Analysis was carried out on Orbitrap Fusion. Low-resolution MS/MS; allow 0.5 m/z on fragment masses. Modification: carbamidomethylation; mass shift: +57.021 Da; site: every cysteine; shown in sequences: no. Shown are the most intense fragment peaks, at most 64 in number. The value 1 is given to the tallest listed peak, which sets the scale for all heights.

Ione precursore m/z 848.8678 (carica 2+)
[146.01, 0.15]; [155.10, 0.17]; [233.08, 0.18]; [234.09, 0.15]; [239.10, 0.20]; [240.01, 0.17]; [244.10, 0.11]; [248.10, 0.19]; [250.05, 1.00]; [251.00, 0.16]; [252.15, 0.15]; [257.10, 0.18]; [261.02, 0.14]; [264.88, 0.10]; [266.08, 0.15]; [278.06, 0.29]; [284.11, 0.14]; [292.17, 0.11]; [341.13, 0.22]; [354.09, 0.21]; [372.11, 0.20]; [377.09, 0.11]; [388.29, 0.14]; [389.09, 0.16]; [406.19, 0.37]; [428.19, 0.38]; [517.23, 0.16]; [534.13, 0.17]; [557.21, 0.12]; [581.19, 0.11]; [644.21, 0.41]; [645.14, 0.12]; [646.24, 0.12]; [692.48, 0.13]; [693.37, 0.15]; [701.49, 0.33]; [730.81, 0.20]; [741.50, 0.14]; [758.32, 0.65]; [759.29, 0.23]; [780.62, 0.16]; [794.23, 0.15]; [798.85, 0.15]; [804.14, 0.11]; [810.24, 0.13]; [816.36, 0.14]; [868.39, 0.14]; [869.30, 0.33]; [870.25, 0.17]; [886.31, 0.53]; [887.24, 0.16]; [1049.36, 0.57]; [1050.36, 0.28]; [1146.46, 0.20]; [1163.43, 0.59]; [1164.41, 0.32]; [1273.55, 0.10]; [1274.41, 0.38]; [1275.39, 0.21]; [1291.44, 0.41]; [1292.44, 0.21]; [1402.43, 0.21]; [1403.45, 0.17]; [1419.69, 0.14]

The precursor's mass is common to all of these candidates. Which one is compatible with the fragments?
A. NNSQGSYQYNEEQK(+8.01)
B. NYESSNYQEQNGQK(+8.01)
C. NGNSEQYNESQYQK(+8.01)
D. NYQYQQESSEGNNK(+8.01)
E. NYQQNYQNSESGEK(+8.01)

Option: E; peptide: NYQQNYQNSESGEK(+8.01).

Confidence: 0.99
Annotated peaks: y(1) = 155.10 | a(2) = 250.05 | b(2)-NH3 = 261.02 | y(2)-H2O = 266.08 | b(2) = 278.06 | y(2) = 284.11 | y(3) = 341.13 | b(3)-NH3 = 389.09 | b(3) = 406.19 | y(4) = 428.19 | b(4)-NH3 = 517.23 | b(4) = 534.13 | y(5) = 557.21 | y(6) = 644.21 | y(6) 13C = 645.14 | y(12)-H2O++ = 701.49 | y(7) = 758.32 | y(7) 13C = 759.29 | b(6)-NH3 = 794.23 | y(8)-NH3 = 869.30 | y(8)-NH3 13C = 870.25 | y(8) = 886.31 | y(8) 13C = 887.24 | y(9) = 1049.36 | y(9) 13C = 1050.36 | y(10)-NH3 = 1146.46 | y(10) = 1163.43 | y(10) 13C = 1164.41 | y(11) = 1291.44 | y(11) 13C = 1292.44 | y(12) = 1419.69